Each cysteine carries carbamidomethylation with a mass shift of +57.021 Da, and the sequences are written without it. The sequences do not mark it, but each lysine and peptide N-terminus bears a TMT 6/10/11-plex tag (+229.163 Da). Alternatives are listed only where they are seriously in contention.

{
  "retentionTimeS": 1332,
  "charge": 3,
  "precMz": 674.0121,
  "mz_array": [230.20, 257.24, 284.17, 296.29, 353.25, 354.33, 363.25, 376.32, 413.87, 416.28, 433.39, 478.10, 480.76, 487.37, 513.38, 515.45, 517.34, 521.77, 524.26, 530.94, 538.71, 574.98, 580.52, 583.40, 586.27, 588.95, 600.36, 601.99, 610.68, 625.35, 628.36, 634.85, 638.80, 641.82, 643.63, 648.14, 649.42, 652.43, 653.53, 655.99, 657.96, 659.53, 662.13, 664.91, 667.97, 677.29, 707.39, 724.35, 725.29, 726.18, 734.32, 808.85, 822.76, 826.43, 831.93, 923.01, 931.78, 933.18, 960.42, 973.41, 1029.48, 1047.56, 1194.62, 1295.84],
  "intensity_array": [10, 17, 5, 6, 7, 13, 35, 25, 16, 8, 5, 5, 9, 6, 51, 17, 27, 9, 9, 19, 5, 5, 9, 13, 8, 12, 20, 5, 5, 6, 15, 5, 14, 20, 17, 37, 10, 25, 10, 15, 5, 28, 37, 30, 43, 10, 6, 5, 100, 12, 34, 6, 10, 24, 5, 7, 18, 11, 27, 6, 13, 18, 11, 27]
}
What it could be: {"STVCGPESFTPDHK": "99%"}
Chemical formula: C82[13C]8H140N20[15N]2O28S
Precursor mass error: +0.4 ppm
Share of listed intensity explained: 62%
Backbone bonds with an ion: 11 of 13
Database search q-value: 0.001
Species: Mus musculus
Measured neutral mass: 2019.014 Da
Marked peaks: 725.29 is y4, 513.38 is y2, 667.97 is p-H2O+++, 648.14 is b10++, 363.25 is y4++, 734.32 is b5, 960.42 is b7, 517.34 is b3, 376.32 is y1, 826.43 is y5, 530.94 is y7++, 1047.56 is b8, 515.45 is b8-H2O++, 257.24 is y2++, 413.87 is y5++, 628.36 is y3, 1029.48 is b8-H2O, 354.33 is y7+++ or y4-H2O++, 726.18 is y4 iso1, 588.95 is b9-H2O++, 1194.62 is b9, 822.76 is b13++, 677.29 is b4, 521.77 is y7-H2O++, 524.26 is b8++, 480.76 is b7++, 586.27 is y8-H2O++, 416.28 is b6++, 707.39 is y4-H2O, 973.41 is y6, 487.37 is y6++, 634.85 is y9-H2O++

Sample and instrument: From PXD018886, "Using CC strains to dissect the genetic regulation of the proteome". The sample comes from Mus musculus. Recorded for this sample: material: liver; strain: Collaborative Cross inbred strains (mixed); mixed: 10 Collaborative Cross mice of both sexes plus pooled reference channel. Proteins were cut into peptides with trypsin. Data were collected with CID fragmentation on Orbitrap Fusion Lumos. Fragment m/z values are accurate only to about 0.5.